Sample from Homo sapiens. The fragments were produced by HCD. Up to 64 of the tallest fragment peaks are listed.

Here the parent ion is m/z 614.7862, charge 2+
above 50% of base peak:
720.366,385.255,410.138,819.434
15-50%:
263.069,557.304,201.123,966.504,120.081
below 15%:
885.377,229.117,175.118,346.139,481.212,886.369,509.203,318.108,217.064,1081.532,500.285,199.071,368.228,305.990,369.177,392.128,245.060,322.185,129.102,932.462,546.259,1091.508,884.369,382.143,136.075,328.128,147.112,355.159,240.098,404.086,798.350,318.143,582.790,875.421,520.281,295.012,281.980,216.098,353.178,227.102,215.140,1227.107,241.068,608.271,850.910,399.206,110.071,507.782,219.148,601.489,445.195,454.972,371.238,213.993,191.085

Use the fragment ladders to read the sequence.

Neutral precursor mass: 1227.558 Da, from m/z 614.7862 at charge 2+.

y series (read from the C-terminus; start 19.018, water plus a proton):
y1 175.118: +156.100 = R
y3 385.255: +210.137 = perhaps L/I + P (order unknown)
y4 500.285: +115.030 = D
y5 557.304: +57.019 = G
y6 720.366: +163.062 = Y
y7 819.434: +99.068 = V
y8 966.504: +147.070 = F
y9 1081.532: +115.028 = D
From the end of the y ladder to the whole peptide (MH+): 147.03 = M(+15.99)

Start at 1.007 (a proton) and follow the b series from the N-terminus:
b2 263.069: +262.062 = perhaps D + M(+15.99), or M + M (order unknown)
b3 410.138: +147.069 = F
b4 509.203: +99.065 = V

From these steps alone: M[Oxidation]DFVYGD(210.137 Da)R.

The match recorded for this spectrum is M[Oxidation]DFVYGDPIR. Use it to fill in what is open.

The gap of 210.137 is PI, calculated 210.137.
The whole peptide comes to 1227.559 Da, against 1227.558 measured.

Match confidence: confident, 99%
Peak labels: 120.081 (immonium F), 136.075 (immonium Y), 175.118 (y(1)), 199.071 (b(2)-CH4SO), 245.060 (b(2)-H2O), 263.069 (b(2)), 346.139 (b(3)-CH4SO), 368.228 (y(3)-NH3), 382.143 (a(3)), 385.255 (y(3)), 392.128 (b(3)-H2O), 410.138 (b(3)), 481.212 (a(4)), 500.285 (y(4)), 509.203 (b(4)), 557.304 (y(5)), 582.790 (prec-CH4SO^2+), 608.271 (b(5)-CH4SO), 720.366 (y(6)), 819.434 (y(7)), 966.504 (y(8)), 1081.532 (y(9))